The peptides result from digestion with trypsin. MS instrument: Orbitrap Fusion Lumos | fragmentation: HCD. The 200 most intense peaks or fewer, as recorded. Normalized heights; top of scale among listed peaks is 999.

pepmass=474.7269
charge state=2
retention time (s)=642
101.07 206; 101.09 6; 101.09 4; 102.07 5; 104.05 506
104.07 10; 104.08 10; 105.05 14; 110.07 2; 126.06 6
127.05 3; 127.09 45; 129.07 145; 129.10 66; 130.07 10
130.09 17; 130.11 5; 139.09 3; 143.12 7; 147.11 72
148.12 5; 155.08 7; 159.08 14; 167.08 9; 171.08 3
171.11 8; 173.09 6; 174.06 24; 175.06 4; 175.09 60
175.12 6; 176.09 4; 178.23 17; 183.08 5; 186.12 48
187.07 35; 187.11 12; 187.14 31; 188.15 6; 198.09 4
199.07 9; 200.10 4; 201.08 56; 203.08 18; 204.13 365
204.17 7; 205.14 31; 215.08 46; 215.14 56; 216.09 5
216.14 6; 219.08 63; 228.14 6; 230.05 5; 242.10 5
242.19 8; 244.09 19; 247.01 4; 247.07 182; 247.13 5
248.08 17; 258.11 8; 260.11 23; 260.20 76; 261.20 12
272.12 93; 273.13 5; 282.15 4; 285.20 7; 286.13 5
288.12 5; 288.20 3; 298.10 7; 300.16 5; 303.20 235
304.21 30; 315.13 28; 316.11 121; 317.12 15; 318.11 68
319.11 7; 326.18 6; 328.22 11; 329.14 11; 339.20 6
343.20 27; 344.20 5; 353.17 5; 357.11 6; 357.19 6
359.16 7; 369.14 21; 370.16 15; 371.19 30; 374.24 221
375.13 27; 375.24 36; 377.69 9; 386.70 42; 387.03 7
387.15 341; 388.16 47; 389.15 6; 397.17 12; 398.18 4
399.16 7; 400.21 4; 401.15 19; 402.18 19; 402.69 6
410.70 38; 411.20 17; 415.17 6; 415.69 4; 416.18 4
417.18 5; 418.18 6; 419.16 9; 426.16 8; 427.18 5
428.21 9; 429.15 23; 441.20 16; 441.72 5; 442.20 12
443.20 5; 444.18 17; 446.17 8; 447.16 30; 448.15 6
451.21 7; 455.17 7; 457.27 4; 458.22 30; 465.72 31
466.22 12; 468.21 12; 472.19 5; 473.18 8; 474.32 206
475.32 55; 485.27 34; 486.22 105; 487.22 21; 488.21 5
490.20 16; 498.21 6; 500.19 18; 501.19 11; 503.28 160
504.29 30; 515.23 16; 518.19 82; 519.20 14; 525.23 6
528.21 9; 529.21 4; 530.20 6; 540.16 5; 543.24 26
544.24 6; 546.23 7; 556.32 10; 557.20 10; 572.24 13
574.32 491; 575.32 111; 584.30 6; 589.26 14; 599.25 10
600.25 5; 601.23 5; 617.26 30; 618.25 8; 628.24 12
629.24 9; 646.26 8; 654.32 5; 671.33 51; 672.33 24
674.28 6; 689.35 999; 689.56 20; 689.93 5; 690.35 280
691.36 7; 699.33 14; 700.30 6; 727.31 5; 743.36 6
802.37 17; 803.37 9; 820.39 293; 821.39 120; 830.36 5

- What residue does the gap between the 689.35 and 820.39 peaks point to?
  A gap of 131.04 fits methionine (M), residue mass 131.04.

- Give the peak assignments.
  y1 = 147.11; y2 = 204.13; y3 = 303.20; y4 = 374.24; y5 = 503.28; y6 = 574.32; y7 = 689.35; y8 = 820.39; y8^2 = 410.70; b2 = 129.07; b3 = 260.11; b4 = 375.13; b5 = 446.17; y1-18 = 129.10; y1-17 = 130.09; y2-18 = 186.12; y2-17 = 187.11; y5-18 = 485.27; y7-18 = 671.33; y8-17^2 = 402.18; b6-18 = 557.20; b7-18 = 628.24; b8-18 = 727.31; a2 = 101.07; a5 = 418.18; p-18^2 = 465.72; internal-AV-28 = 143.12; internal-DA-28 = 159.08; internal-AV = 171.11; internal-AM-28 = 175.09; internal-DA = 187.07; internal-AM = 203.08; internal-MD-28 = 219.08; internal-AVG = 228.14; internal-MD = 247.07; internal-AEA = 272.12; internal-DAE-18 = 298.10; internal-DAE = 316.11; internal-AMD = 318.11; internal-AEAV = 371.19; internal-DAEA = 387.15; internal-MDAE = 447.16; imm. M = 104.05; a2 13C = 102.07; imm. M 13C = 105.05; b2 13C = 130.07; y1-18 13C = 130.11; y1 13C = 148.12; internal-AM-28 13C = 176.09; y2 13C = 205.14; internal-MD 13C = 248.08; y3 13C = 304.21; internal-DAE 13C = 317.12; y4 13C = 375.24; internal-DAEA 13C = 388.16; y8^2 13C = 411.20; p-18^2 13C = 466.22; y5 13C = 504.29; y6 13C = 575.32; b7-18 13C = 629.24; y7 13C = 690.35; y7 13C2 = 691.36; y8 13C = 821.39

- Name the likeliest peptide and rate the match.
    GAMDAEAVGK [confident, 99%]